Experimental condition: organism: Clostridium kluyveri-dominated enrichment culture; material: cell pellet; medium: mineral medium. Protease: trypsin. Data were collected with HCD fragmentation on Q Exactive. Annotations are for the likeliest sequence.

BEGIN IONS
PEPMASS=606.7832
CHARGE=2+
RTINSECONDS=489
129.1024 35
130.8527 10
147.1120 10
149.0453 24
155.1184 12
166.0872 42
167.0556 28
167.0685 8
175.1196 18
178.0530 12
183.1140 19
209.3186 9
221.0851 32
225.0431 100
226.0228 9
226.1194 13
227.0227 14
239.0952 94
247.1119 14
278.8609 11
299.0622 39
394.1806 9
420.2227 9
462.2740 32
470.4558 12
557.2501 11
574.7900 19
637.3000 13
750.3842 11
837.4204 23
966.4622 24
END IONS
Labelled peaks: 147.11 (y1) | 394.18 (y3) | 637.30 (y5) | 750.38 (y6) | 837.42 (y7) | 966.46 (y8) | 557.25 (y9^2) | 247.11 (b2) | 129.10 (y1-H2O) | 183.11 (b2-CH4SO) | 574.79 (parent-CH4SO^2)
Best candidate: VM(+15.99)ESLKDC(+57.02)SK
Match confidence: 99%
Modified residues: oxidation on M2 and carbamidomethylation on C8; Formula: C48H85N13O19S2; Error: -0.6 ppm; Intensity explained: 26%; Bond coverage: 7 of 9; Order not fixed by the main ion series: K6-D7, C8-S9